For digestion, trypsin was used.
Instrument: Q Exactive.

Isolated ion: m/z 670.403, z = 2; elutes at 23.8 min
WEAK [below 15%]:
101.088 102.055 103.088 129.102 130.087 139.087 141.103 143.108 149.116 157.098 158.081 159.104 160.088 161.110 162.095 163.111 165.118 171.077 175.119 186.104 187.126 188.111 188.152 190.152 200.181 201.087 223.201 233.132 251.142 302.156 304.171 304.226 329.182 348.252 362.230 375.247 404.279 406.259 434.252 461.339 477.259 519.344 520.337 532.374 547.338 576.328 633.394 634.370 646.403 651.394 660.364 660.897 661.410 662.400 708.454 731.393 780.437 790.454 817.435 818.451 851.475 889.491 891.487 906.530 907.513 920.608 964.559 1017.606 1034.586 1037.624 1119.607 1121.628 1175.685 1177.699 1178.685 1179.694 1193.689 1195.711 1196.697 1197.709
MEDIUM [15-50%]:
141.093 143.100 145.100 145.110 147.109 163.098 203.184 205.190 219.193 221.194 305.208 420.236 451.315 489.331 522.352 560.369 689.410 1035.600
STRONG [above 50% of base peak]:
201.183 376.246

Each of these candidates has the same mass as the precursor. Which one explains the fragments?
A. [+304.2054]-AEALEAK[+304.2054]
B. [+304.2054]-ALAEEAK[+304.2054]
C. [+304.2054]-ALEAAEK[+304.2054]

B, peptide [+304.2054]-ALAEEAK[+304.2054].

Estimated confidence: very high, 98%
Ion assignments: y1 at 451.315; y2 at 522.352; y3 at 651.394; y4 at 780.437; y5 at 851.475; y6 at 964.559; b1 at 376.246; b2 at 489.331; b3 at 560.369; b4 at 689.410; b5 at 818.451; b6 at 889.491; y3-NH3 at 634.370; a1 at 348.252; a2 at 461.339; a3 at 532.374; a5 at 790.454; imm(E) at 102.055; intact tag at 305.208